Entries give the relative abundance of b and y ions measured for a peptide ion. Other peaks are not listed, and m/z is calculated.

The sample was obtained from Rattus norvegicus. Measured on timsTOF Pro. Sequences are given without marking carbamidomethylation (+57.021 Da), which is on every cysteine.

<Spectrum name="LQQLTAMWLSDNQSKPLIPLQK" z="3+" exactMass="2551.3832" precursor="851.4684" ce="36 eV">
<mz_values>242.150 370.208 483.293 485.308 584.340 655.377 690.896 734.412 786.418 790.954 808.529 872.938 883.994 949.514 985.032 1023.656 1035.556 1083.075 1085.581 1092.098 1151.715 1156.128</mz_values>
<intensity_values>289 460 815 427 841 999 467 526 335 999 158 532 427 276 408 230 276 486 322 270 72 125</intensity_values>
<assignment>"b_2" "b_3" "b_4" "y_4" "b_5" "b_6" "y_12++" "y_13++" "b_7" "y_14++" "y_7" "b_15++" "y_15++" "y_16++" "y_17++" "y_9" "y_18++" "b_19++" "b_9" "y_19++" "y_10" "y_20++"</assignment>
</Spectrum>

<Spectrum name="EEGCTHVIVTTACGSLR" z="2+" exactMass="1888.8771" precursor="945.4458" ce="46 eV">
<mz_values>316.114 375.235 432.257 577.192 592.287 714.251 764.372 813.320 865.420 926.404 964.488 1025.472 1077.572 1176.641 1313.699</mz_values>
<intensity_values>784 487 305 289 999 396 537 595 702 388 165 545 495 363 347</intensity_values>
<assignment>"b_3" "y_3" "y_4" "b_5" "y_5" "b_6" "y_7" "b_7" "y_8" "b_8" "y_9" "b_9" "y_10" "y_11" "y_12"</assignment>
</Spectrum>

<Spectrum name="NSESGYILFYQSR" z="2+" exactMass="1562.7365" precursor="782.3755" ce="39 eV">
<mz_values>331.125 390.210 418.157 475.178 553.273 638.242 700.341 751.326 813.425 864.410 926.509 1089.573 1146.594 1233.626</mz_values>
<intensity_values>674 999 441 290 720 395 929 871 779 581 801 290 290 430</intensity_values>
<assignment>"b_3" "y_3" "b_4" "b_5" "y_4" "b_6" "y_5" "b_7" "y_6" "b_8" "y_7" "y_8" "y_9" "y_10"</assignment>
</Spectrum>

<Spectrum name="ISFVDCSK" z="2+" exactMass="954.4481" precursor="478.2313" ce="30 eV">
<mz_values>201.123 234.145 394.175 447.260 509.202 608.271 722.318 755.339 842.371</mz_values>
<intensity_values>74 56 207 129 597 451 50 659 999</intensity_values>
<assignment>"b_2" "y_2" "y_3" "b_4" "y_4" "y_5" "b_6" "y_6" "y_7"</assignment>
</Spectrum>